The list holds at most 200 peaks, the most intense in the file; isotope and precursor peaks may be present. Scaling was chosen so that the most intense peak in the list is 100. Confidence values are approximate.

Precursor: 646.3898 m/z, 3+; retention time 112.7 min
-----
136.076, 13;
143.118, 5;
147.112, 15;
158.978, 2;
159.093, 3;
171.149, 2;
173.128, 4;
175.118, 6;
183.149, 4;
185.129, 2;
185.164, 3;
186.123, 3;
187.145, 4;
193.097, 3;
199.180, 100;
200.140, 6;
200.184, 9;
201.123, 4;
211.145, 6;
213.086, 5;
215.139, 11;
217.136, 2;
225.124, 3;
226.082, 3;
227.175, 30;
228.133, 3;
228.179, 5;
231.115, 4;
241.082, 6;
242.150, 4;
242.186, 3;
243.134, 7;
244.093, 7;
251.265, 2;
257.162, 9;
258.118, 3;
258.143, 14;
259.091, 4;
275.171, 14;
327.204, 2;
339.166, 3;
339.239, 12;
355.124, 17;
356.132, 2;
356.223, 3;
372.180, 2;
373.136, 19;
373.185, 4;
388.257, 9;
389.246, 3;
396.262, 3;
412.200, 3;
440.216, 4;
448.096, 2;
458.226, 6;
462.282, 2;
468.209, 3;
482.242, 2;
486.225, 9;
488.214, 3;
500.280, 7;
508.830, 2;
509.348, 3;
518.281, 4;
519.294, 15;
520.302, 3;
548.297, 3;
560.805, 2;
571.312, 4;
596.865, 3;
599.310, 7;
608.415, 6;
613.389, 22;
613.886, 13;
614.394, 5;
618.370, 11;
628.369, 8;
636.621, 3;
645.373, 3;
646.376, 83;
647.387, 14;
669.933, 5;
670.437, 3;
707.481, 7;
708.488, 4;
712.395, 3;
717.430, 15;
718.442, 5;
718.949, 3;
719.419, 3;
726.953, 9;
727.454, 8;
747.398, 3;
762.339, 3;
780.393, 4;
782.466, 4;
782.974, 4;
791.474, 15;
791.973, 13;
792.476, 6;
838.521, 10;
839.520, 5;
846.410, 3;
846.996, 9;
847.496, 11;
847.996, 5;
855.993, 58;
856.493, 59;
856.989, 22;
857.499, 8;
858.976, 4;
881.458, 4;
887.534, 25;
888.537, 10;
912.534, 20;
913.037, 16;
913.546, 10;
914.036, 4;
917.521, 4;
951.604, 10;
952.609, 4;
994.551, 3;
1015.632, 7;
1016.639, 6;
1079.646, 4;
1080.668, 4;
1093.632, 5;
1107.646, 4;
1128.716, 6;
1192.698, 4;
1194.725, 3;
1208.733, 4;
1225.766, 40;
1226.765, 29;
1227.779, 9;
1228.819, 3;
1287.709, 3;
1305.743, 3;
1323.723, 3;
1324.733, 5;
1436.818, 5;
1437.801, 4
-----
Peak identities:
147.112 y1 +K
275.171 y2 +Q
388.257 y3 +L
519.294 y4 +M
618.370 y5 +V
717.430 y6 +V
887.534 y8 +GI
1015.632 y9 +K
1128.716 y10 +L
1225.766 y11 +P
613.389 y11²⁺
669.933 y12²⁺ +L
726.953 y13²⁺ +N
791.474 y14²⁺ +E
855.993 y15²⁺ +E
912.534 y16²⁺ +L
227.175 b2 +LL
356.223 b3 +E
599.310 b5 +EN
712.395 b6 +L
1107.646 b10
257.162 y2-H2O
258.143 y2-NH3
1208.733 y11-NH3
782.466 y14-H2O²⁺
846.996 y15-H2O²⁺
199.180 a2
571.312 a5
1079.646 a10
183.149 internal-LP-CO
186.123 internal-KG
200.140 internal-NL-CO
211.145 internal-LP
215.139 internal-LE-CO
225.124 internal-LE-H2O
226.082 internal-EN-H2O
228.133 internal-NL
231.115 internal-VM
241.082 internal-EE-H2O
242.150 internal-LQ
242.186 internal-LK
243.134 internal-LE
244.093 internal-EN
259.091 internal-EE
339.239 internal-PLK
355.124 internal-EEN-H2O
373.136 internal-EEN
396.262 internal-PLKG
509.348 internal-PLKGI
608.415 internal-PLKGIV
200.184 a2 13C
228.179 b2 13C
520.302 y4 13C
613.886 y11²⁺ 13C
670.437 y12²⁺ 13C
727.454 y13²⁺ 13C
782.974 y14-H2O²⁺ 13C
791.973 y14²⁺ 13C
792.476 y14²⁺ 13C2
847.496 y15-H2O²⁺ 13C
847.996 y15-H2O²⁺ 13C2
856.493 y15²⁺ 13C
856.989 y15²⁺ 13C2
857.499 y15²⁺ 13C3
888.537 y8 13C
913.037 y16²⁺ 13C
913.546 y16²⁺ 13C2
1016.639 y9 13C
1226.765 y11 13C
1227.779 y11 13C2
Sequence: LLEENLPLKGIVVMLQK (confidence 99%)
PTMs: none
Molecular formula: C89H157N21O24S
Calculated monoisotopic mass: 1936.1431 Da
Precursor mass error: +2.3 ppm
Share of listed intensity explained: 69%
Residues the ladder does not order: none

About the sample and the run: Sample from Bacillus atrophaeus ATCC 9372. Sample details: strain: ATCC 9372; material: spores; extract: SDS-PAGE single band, trypsin digest. Cleaved with trypsin. The mass spectrometer was Q Exactive HF.